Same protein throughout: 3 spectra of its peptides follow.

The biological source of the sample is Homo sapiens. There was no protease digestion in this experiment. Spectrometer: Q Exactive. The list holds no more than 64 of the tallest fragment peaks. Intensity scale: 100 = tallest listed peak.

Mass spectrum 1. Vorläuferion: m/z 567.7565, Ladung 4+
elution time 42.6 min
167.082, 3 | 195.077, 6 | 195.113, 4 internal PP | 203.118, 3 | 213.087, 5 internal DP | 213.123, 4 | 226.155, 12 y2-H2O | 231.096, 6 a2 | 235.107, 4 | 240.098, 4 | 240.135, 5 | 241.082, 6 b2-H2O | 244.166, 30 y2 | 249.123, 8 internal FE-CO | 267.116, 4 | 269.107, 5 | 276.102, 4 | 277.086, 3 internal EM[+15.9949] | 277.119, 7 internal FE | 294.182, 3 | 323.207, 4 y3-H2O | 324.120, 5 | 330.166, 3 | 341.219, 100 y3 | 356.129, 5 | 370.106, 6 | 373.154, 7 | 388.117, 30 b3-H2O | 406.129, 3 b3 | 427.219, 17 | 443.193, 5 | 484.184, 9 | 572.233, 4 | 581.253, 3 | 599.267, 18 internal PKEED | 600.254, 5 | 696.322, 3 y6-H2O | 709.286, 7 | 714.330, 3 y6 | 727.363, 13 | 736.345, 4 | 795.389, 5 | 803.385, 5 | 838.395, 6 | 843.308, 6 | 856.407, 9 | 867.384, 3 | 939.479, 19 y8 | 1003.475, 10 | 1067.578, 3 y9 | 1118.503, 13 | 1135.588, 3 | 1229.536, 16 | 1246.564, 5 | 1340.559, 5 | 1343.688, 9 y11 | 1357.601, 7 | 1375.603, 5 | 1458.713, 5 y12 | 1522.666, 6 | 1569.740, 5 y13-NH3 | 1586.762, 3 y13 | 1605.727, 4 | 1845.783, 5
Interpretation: EEM[+15.9949]FEQDFEKPKEEDPPK (0.99)

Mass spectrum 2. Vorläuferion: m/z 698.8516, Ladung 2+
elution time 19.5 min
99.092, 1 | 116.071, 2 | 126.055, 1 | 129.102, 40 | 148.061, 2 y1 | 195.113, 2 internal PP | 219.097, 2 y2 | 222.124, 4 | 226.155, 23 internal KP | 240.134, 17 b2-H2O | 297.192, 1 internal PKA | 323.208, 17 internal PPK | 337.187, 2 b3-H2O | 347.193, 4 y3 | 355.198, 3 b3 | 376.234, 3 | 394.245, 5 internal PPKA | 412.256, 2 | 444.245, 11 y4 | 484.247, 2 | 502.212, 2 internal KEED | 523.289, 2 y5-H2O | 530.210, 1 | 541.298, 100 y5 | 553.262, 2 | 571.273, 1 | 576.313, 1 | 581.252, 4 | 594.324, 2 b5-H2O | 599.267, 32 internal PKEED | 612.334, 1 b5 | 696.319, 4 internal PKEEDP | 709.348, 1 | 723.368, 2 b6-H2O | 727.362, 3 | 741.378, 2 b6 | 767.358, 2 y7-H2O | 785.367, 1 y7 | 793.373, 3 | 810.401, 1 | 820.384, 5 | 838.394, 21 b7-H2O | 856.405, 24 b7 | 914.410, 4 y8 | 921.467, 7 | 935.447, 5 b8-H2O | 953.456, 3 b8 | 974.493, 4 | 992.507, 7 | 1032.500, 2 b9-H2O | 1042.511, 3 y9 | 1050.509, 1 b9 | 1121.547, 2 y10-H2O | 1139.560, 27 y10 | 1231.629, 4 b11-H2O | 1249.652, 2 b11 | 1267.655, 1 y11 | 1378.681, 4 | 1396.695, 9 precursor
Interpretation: EKPKEEDPPKAE (0.99)

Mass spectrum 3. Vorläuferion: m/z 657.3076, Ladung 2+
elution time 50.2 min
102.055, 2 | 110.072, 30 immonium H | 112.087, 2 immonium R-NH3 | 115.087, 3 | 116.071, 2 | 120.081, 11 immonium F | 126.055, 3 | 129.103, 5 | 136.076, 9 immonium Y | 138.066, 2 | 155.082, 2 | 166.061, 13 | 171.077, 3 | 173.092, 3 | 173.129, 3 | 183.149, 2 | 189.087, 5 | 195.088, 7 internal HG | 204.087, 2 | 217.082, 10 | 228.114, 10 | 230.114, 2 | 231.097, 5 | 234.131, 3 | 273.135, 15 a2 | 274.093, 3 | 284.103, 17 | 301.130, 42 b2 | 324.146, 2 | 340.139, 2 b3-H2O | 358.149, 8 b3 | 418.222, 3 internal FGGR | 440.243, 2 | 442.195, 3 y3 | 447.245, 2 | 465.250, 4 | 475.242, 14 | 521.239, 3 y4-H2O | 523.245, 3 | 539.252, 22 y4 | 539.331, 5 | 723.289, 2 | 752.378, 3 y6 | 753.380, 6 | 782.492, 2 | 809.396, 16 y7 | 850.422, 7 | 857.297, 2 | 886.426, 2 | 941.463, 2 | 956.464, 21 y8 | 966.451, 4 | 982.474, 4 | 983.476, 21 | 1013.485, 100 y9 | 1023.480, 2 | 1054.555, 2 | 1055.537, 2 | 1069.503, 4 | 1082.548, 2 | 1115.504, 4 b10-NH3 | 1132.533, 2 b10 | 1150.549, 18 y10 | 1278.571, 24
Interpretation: YHGFGGRPPYY (0.99)

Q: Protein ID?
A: Enamelin (ENAM, Q9NRM1).

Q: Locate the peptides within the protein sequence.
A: YHGFGGRPPYY (205-215), EEMFEQDFEKPKEEDPPK (217-234), EKPKEEDPPKAE (225-236).

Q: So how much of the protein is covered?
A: Sequence coverage is 3% (31 of 1142 residues).